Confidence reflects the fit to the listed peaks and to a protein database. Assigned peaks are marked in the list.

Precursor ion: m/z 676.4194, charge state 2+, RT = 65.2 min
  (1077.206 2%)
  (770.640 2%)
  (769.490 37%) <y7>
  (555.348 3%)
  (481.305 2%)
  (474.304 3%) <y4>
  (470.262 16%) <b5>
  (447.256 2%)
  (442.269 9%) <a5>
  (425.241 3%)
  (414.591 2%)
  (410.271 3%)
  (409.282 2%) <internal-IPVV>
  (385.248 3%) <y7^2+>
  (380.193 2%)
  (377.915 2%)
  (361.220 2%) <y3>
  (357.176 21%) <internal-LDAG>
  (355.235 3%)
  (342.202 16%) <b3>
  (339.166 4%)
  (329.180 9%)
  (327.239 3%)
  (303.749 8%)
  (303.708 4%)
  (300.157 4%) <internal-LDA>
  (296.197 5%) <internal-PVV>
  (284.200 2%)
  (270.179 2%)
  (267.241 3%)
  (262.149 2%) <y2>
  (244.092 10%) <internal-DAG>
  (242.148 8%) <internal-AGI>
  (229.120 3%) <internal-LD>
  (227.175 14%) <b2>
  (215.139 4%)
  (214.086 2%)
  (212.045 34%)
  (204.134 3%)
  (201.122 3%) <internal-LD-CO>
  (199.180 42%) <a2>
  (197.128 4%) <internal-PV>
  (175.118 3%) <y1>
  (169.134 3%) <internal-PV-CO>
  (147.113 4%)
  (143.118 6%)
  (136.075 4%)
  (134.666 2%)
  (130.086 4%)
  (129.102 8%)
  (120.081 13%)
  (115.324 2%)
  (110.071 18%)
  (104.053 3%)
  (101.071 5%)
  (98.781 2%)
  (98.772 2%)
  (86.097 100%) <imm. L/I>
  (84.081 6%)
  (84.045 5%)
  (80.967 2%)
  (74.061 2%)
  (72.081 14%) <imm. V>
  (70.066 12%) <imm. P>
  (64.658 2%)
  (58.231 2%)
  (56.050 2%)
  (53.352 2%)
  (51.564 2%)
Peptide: LLDAGIPVVIVSR
Conf.: confident, 99%
Not ruled out: none in contention
Monoisotopic mass: 1350.8235 Da
Precursor error: +0.6 ppm
Explained intensity: 63%
Bonds covered: 8 of 12
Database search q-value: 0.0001
Residues whose order the peaks leave open: A4-G5, P7-V9

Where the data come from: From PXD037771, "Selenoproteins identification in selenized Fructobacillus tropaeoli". Taxonomy: Fructobacillus tropaeoli. Conditions of this sample: strain: CRL 2034; material: cell-free extract; medium: MRSf; time: 24 h growth; extract: size-exclusion chromatography selenium peak fraction, trypsin digest. Proteolysis was carried out with trypsin. Spectra from Q Exactive HF, fragmentation method HCD.